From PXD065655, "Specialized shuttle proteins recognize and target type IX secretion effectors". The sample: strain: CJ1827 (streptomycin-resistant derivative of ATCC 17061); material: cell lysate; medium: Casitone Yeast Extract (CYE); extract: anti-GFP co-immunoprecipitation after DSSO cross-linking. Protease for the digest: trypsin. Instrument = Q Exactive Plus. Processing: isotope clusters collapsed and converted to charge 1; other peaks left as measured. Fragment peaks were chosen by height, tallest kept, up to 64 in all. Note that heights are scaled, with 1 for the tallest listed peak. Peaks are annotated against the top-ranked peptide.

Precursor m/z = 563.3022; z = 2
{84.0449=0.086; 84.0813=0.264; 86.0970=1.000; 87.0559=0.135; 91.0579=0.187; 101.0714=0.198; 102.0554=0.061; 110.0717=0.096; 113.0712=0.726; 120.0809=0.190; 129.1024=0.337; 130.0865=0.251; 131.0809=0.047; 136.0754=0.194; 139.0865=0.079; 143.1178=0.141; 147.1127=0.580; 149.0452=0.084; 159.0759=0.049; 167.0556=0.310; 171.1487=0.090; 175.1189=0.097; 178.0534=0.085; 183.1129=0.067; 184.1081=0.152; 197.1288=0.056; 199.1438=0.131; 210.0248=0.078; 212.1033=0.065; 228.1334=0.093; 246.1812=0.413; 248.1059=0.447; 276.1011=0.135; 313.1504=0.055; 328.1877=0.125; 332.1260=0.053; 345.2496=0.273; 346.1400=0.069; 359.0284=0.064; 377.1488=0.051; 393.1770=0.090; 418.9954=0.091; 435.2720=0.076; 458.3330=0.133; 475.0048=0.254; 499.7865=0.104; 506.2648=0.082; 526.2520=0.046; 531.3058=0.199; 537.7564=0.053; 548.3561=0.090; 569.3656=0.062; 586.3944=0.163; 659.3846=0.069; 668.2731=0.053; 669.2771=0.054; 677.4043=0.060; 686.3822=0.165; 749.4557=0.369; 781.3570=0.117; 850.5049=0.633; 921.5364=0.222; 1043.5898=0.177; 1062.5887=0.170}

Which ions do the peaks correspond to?
L/I immonium = 86.10, y7 = 850.50, y1 = 147.11, a2 = 248.11, y2 = 246.18, y6 = 749.46, y1-H2O = 129.10, y3 = 345.25, K-NH3 immonium = 84.08, y1-NH3 = 130.09, y8 = 921.54, p-CH4SO^2 = 531.31, Q immonium = 101.07, Y immonium = 136.08, y5 = 586.39, b2 = 276.10, y4 = 458.33, internal VV = 199.14, b6 = 781.36, internal VV-CO = 171.15, internal TYQ = 393.18, Q-NH3 immonium = 84.04, internal TYQI = 506.26, b2-CH4SO = 212.10, y5-NH3 = 569.37, b3-CH4SO = 313.15, b5 = 668.27, b3 = 377.15

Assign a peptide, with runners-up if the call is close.
[Carbamidomethyl]-M[Oxidation]ATYQIVVK (prob. 0.90)

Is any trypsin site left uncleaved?
No missed cleavages.

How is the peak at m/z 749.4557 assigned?
m/z 749.4557 = y6; the last 6 residues (YQIVVK), charge 1+.

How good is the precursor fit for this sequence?
The computed m/z is 563.3023; the error is therefore -0.1 ppm.

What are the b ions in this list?
b2, b3, b5 and b6.